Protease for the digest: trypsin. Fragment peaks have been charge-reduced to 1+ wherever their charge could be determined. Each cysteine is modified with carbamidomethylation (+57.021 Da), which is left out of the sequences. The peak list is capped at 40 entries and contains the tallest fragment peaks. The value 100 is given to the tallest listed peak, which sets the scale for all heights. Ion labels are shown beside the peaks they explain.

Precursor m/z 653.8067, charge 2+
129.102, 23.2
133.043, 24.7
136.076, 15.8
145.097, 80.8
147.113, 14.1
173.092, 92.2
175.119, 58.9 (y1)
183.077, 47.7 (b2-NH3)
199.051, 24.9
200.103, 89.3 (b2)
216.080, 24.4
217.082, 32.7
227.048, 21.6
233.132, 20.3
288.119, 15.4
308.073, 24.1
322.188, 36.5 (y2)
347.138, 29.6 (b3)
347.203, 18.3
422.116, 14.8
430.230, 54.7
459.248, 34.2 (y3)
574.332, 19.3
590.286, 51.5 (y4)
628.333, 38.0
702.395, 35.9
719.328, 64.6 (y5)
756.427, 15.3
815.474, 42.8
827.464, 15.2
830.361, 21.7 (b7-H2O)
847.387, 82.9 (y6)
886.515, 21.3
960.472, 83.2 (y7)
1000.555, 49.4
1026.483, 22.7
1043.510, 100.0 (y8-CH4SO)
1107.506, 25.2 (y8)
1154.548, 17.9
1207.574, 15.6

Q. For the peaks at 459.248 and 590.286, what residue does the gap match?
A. The gap amounts to 131.038; the matching residue is methionine (M) at residue mass 131.040.

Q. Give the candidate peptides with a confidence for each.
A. AQM[+15.9949]LQEMHFR
Estimated confidence: very strong

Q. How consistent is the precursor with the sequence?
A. The computed m/z is 653.8052; the error is therefore +2.3 ppm.

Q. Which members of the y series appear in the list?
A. y1, y2, y3, y4, y5, y6, y7 and y8.

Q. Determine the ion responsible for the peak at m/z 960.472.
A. The ion y7 gives the peak at m/z 960.472; it corresponds to the last 7 residues (LQEMHFR), charge 1+.

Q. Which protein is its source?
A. RNA-binding protein FXR1 isoform X1 (LOC118269983, A0A9R0D685, Spodoptera frugiperda), residues 182 to 191 (not unique: other genes encoding it, 1).